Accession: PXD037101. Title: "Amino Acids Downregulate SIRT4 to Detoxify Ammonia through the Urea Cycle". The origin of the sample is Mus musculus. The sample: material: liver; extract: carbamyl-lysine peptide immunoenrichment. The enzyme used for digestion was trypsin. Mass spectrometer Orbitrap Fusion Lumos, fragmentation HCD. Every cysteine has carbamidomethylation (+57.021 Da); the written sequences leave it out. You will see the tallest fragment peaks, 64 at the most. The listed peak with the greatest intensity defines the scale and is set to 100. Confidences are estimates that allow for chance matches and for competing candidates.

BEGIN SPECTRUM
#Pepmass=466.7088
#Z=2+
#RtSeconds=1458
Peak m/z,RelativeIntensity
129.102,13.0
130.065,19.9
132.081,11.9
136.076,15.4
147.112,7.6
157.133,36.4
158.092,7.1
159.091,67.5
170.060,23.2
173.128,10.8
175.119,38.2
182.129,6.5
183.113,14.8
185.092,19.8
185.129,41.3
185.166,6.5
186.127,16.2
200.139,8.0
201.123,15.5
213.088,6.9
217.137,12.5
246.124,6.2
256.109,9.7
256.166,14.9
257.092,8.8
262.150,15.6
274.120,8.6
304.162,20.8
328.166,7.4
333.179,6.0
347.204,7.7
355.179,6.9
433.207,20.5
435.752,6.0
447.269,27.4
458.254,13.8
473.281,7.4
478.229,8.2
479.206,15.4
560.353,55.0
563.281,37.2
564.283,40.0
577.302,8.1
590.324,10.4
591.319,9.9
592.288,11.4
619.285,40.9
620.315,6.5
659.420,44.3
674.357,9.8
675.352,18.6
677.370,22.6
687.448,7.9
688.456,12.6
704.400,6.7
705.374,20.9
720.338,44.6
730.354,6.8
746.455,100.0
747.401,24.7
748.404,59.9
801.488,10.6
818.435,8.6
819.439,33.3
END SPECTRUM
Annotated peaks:
- y1 +R, 175.12
- y2 +E, 304.16
- y3 +E, 433.21
- y4 +W, 619.29
- y5 +T, 720.34
- b2 +DP, 213.09
- y1-NH3, 158.09
- a2, 185.09
- Imm-W, 159.09
Interpretation: DPTWEER
ID confidence: 99%
Modified residues: none
Error: -0.5 ppm
Matched intensity: 21%
Bonds covered: 5 of 6
Species: Mus musculus
Neutral mass: 931.403 Da